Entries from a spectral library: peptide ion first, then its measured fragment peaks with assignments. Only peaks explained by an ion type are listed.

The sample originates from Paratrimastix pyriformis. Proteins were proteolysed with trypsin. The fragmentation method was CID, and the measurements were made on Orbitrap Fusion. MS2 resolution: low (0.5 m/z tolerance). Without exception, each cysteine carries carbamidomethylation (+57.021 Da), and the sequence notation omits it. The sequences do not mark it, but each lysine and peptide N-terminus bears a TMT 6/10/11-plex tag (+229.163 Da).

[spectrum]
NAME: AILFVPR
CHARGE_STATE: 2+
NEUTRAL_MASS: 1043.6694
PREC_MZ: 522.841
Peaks
(870.65,4) (b6+),
(774.57,7) (b5+ isotope),
(773.44,100) (b5+),
(745.56,9) (y6+ isotope),
(744.51,37) (y6+),
(674.49,74) (b4+),
(646.40,4) (a4+),
(632.35,2) (y5+ isotope),
(631.35,33) (y5+),
(527.34,15) (b3+),
(518.27,13) (y4+),
(513.94,10) (precursor-H2O++),
(415.14,2) (b2+ isotope),
(414.29,33) (b2+),
(386.32,6) (a2+),
(371.29,6) (y3+),
(354.26,3) (y3-NH3+),
(301.21,29) (b1+),
(272.27,17) (y2+),
(254.25,2) (y2-H2O+),
(175.23,10) (y1+),
(158.10,4) (y1-NH3+)
Estimated confidence: 0.99

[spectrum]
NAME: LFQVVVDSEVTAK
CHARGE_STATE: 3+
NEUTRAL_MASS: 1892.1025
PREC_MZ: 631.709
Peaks
(1030.61,6) (b7+),
(915.67,11) (b6+),
(816.50,10) (b5+),
(759.30,18) (b12++),
(750.41,100) (b12-H2O++),
(723.93,60) (b11++),
(717.38,5) (b4+),
(714.83,14) (b11-H2O++),
(673.36,69) (b10++),
(647.47,21) (y4+),
(618.50,4) (b3+),
(614.95,59) (b9-H2O++),
(559.35,7) (b8++),
(548.34,62) (y3+),
(530.28,11) (y8-H2O++ or y3-H2O+),
(515.90,7) (b7++),
(458.14,12) (b6++),
(448.42,3) (y2+ isotope),
(447.27,48) (y2+),
(377.24,7) (y1+ isotope),
(376.31,75) (y1+)
Estimated confidence: 0.99